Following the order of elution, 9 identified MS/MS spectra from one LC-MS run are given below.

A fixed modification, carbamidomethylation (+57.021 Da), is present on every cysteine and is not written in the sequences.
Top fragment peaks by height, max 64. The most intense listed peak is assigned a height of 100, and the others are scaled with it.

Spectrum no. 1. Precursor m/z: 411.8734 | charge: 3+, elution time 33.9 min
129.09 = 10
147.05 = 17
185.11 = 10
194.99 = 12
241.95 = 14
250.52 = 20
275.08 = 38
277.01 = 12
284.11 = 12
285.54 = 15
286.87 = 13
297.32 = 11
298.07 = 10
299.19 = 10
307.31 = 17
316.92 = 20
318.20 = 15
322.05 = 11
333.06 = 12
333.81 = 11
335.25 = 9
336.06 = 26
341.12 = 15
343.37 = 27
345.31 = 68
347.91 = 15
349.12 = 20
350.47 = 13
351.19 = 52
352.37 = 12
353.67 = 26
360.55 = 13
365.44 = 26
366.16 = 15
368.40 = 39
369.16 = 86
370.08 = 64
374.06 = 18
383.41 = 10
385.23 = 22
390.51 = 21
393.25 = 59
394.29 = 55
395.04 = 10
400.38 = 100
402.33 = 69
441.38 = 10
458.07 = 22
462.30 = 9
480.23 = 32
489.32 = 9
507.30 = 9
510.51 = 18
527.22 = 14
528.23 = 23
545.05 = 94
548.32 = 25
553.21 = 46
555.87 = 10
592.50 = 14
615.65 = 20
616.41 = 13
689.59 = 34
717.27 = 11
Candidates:
  KQNSSPDSDKK (confidence 99%)
Fragment matches: 147.05 [y1], 275.08 [y2], 345.31 [y6 2+], 489.32 [y9 2+], 553.21 [y10 2+], 369.16 [y10 3+], 458.07 [b4], 545.05 [b5], 480.23 [b9 2+], 129.09 [b2 2+ or y1-H2O]

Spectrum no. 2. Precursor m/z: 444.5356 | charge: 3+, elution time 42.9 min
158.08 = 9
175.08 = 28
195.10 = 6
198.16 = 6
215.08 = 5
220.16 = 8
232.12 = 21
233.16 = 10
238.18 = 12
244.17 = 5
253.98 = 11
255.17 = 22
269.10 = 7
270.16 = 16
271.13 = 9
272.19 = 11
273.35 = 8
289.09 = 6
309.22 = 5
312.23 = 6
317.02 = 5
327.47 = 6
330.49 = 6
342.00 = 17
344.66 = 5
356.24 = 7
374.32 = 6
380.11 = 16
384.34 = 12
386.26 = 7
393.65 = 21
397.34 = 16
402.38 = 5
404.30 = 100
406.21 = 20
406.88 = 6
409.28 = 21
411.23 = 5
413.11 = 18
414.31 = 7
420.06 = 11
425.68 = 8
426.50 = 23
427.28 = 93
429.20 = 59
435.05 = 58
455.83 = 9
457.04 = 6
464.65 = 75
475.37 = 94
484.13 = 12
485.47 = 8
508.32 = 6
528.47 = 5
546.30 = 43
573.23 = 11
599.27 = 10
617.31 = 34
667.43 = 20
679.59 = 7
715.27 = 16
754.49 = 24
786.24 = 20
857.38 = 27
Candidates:
  GGDSGAGAAAAAADGGR (confidence 99%)
Fragment matches: 175.08 [y1], 232.12 [y2], 404.30 [y4], 475.37 [y5], 238.18 [y5 2+], 546.30 [y6], 617.31 [y7], 309.22 [y7 2+], 344.66 [y8 2+], 380.11 [y9 2+], 508.32 [y13 2+], 317.02 [b4], 573.23 [b8], 715.27 [b10], 786.24 [b11], 393.65 [b11 2+], 857.38 [b12], 429.20 [b12 2+], 464.65 [b13 2+], 158.08 [y1-NH3], 215.08 [y2-NH3], 272.19 [y3-NH3], 386.26 [y4-H2O], 599.27 [y7-H2O], 484.13 [b7-H2O], 455.83 [b13-H2O 2+]

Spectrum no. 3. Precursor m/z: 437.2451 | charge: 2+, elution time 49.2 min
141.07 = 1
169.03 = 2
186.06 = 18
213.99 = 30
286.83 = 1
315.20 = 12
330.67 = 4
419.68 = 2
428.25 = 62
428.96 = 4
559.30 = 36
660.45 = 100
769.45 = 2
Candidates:
  NVTPSISR (confidence 90%)
Fragment matches: 559.30 [y5], 660.45 [y6], 330.67 [y6 2+], 213.99 [b2], 315.20 [b3], 186.06 [a2], 428.25 [precursor-H2O 2+]

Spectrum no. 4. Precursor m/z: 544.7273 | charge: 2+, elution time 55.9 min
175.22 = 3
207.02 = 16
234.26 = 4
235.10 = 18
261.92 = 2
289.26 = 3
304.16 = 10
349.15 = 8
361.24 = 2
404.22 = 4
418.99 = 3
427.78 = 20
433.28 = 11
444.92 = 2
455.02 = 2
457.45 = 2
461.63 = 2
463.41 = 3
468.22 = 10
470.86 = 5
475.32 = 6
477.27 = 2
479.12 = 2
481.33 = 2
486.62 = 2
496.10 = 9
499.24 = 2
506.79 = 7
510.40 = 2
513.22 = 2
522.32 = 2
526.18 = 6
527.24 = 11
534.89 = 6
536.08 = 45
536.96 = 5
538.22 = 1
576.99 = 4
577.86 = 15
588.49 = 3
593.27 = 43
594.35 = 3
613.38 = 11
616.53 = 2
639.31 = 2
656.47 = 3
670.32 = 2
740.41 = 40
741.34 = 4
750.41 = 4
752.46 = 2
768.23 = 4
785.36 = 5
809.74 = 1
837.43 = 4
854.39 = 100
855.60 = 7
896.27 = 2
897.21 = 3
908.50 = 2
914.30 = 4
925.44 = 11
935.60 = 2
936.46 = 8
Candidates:
  YANFCEER (confidence 99%)
Fragment matches: 175.22 [y1], 304.16 [y2], 433.28 [y3], 593.27 [y4], 740.41 [y5], 854.39 [y6], 427.78 [y6 2+], 925.44 [y7], 463.41 [y7 2+], 235.10 [b2], 349.15 [b3], 785.36 [b6], 914.30 [b7], 837.43 [y6-NH3], 768.23 [b6-NH3], 207.02 [a2], 468.22 [a4], 536.08 [precursor-H2O 2+], 594.35 [y4 13C], 741.34 [y5 13C]

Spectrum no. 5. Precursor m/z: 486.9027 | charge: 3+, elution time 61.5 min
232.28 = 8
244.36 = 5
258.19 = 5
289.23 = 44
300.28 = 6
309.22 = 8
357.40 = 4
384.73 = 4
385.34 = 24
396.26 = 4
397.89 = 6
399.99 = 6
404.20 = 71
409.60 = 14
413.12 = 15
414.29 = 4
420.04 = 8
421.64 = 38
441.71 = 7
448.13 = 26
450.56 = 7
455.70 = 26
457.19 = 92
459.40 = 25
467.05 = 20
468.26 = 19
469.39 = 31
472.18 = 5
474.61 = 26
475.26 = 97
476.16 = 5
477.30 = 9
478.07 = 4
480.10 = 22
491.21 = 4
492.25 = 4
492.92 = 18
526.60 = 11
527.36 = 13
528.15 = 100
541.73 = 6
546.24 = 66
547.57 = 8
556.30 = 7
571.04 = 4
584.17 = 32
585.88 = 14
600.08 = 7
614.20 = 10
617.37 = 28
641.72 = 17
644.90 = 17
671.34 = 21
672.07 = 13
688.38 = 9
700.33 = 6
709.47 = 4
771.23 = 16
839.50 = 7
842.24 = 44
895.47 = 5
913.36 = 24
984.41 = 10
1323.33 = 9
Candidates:
  GLGGESGAAAAAAADGGR (confidence 95%)
Fragment matches: 232.28 [y2], 289.23 [y3], 404.20 [y4], 475.26 [y5], 546.24 [y6], 617.37 [y7], 309.22 [y7 2+], 688.38 [y8], 480.10 [y12 2+], 644.90 [y16 2+], 700.33 [b9], 771.23 [b10], 842.24 [b11], 421.64 [b11 2+], 913.36 [b12], 457.19 [b12 2+], 984.41 [b13], 492.92 [b13 2+], 528.15 [b14 2+], 585.88 [b15 2+], 614.20 [b16 2+], 671.34 [y8-NH3], 396.26 [b5-H2O], 895.47 [b12-H2O], 448.13 [b12-H2O 2+], 476.16 [y5 13C]

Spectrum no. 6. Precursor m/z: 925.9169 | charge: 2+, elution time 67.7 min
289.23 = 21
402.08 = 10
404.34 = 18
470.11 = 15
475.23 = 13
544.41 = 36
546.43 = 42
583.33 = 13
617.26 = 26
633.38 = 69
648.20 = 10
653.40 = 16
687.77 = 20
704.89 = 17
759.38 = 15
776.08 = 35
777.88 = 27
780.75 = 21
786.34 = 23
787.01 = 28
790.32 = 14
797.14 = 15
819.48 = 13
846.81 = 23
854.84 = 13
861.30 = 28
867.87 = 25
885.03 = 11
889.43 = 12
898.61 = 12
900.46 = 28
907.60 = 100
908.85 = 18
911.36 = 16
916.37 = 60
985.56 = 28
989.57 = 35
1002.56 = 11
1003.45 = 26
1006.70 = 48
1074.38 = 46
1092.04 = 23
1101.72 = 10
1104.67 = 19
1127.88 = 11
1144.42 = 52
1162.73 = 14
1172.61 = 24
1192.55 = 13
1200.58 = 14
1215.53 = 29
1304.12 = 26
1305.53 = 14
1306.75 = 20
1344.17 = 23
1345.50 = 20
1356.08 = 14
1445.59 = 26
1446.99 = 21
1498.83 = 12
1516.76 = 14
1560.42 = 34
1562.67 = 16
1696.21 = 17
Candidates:
  EGYGGLGGGSDAAAAAAADGGR (confidence 90%)
Fragment matches: 289.23 [y3], 404.34 [y4], 475.23 [y5], 546.43 [y6], 617.26 [y7], 759.38 [y9], 861.30 [y21 2+], 1305.53 [b16], 1562.67 [b19], 1200.58 [y15-NH3], 1003.45 [b12-H2O], 1074.38 [b13-H2O]

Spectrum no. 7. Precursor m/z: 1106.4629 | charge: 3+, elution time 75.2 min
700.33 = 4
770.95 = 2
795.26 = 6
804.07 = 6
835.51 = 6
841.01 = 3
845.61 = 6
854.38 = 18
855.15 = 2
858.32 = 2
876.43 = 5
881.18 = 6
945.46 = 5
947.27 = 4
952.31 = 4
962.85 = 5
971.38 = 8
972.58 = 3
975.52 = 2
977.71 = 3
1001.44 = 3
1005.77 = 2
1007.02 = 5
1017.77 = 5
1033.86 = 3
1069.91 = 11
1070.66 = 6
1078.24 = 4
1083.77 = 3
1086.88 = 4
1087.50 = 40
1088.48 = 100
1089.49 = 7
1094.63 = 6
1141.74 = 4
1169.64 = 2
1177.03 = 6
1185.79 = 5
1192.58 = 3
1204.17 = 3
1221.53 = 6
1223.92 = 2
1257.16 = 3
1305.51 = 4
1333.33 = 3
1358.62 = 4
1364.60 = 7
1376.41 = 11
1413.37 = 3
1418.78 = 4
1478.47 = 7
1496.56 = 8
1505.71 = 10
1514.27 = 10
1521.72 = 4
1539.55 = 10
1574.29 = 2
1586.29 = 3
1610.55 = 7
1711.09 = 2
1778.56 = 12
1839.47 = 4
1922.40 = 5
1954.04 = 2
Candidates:
  MDGGDQNSAAASSLAYATQNGDNNQDSDDLGSK (confidence 90%)
Fragment matches: 1478.47 [y14], 854.38 [y16 2+], 1778.56 [y17], 971.38 [y18 2+], 1007.02 [y19 2+], 1221.53 [y24 2+], 1257.16 [y25 2+], 1305.51 [b14], 1376.41 [b15], 1539.55 [b16], 1610.55 [b17], 1005.77 [b21 2+], 1514.27 [b30 2+]

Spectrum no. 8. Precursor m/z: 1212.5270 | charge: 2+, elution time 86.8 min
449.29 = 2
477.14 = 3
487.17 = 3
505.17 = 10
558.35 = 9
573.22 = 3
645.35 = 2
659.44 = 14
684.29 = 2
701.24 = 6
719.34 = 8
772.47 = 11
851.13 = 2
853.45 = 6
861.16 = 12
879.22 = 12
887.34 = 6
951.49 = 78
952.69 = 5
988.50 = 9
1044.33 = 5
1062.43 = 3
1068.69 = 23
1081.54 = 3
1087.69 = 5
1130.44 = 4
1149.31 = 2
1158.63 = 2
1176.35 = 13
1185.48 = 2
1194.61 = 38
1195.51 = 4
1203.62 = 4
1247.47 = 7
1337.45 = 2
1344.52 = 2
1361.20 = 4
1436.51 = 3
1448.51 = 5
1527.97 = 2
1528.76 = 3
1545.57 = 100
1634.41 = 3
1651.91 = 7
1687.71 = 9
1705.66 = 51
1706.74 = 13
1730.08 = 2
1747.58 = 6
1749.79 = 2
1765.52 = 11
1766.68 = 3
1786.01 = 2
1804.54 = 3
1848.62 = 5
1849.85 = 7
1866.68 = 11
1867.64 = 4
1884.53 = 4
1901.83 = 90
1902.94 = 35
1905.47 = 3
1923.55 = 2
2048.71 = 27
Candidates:
  CQSFPVCPSNCVTDITGPCPK (confidence 99%)
Fragment matches: 558.35 [y5], 659.44 [y6], 772.47 [y7], 887.34 [y8], 988.50 [y9], 1247.47 [y11], 1448.51 [y13], 1545.57 [y14], 1705.66 [y15], 853.45 [y15 2+], 1804.54 [y16], 1901.83 [y17], 951.49 [y17 2+], 2048.71 [y18], 1068.69 [y19 2+], 719.34 [b6], 879.22 [b7], 1337.45 [b11], 1436.51 [b12], 1765.52 [b15], 1866.68 [b16], 1923.55 [b17], 1344.52 [y12-NH3], 1687.71 [y15-H2O], 505.17 [b4-H2O], 701.24 [b6-H2O], 861.16 [b7-H2O], 1747.58 [b15-H2O], 1848.62 [b16-H2O], 1849.85 [b16-NH3], 1203.62 [precursor-H2O 2+], 1706.74 [y15 13C], 1766.68 [b15 13C], 1867.64 [b16 13C], 1902.94 [y17 13C]

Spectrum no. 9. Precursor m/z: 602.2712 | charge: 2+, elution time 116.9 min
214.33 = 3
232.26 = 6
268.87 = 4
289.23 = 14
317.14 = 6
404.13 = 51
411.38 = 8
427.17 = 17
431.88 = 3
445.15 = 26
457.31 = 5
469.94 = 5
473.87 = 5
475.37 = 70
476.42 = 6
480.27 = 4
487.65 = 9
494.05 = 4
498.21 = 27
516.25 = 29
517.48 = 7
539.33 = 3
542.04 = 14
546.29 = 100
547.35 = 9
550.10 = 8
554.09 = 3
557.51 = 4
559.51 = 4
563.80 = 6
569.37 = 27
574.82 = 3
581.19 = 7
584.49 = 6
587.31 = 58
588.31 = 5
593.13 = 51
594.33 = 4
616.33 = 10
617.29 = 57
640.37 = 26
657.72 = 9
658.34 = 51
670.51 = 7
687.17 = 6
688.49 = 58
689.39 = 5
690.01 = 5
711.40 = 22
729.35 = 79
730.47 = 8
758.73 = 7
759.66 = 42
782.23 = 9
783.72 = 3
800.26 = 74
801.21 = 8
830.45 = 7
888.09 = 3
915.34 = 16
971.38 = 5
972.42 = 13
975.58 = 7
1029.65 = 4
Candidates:
  GGDSGAAAAAADGGR (confidence 99%)
Fragment matches: 232.26 [y2], 289.23 [y3], 404.13 [y4], 475.37 [y5], 546.29 [y6], 617.29 [y7], 688.49 [y8], 830.45 [y10], 487.65 [y12 2+], 317.14 [b4], 445.15 [b6], 516.25 [b7], 587.31 [b8], 658.34 [b9], 729.35 [b10], 800.26 [b11], 915.34 [b12], 972.42 [b13], 457.31 [y5-H2O], 427.17 [b6-H2O], 498.21 [b7-H2O], 569.37 [b8-H2O], 640.37 [b9-H2O], 711.40 [b10-H2O], 593.13 [precursor-H2O 2+], 476.42 [y5 13C], 547.35 [y6 13C], 588.31 [b8 13C], 689.39 [y8 13C], 730.47 [b10 13C], 801.21 [b11 13C]

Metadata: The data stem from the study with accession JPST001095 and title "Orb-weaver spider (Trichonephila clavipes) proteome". The sample material stems from Trichonephila clavipes. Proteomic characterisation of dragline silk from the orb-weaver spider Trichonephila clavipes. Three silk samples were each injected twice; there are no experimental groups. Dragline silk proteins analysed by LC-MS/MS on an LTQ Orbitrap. For digestion, trypsin was used. The spectra were recorded on LTQ Orbitrap. Fragments were measured at unit resolution, so match them within 0.5 m/z.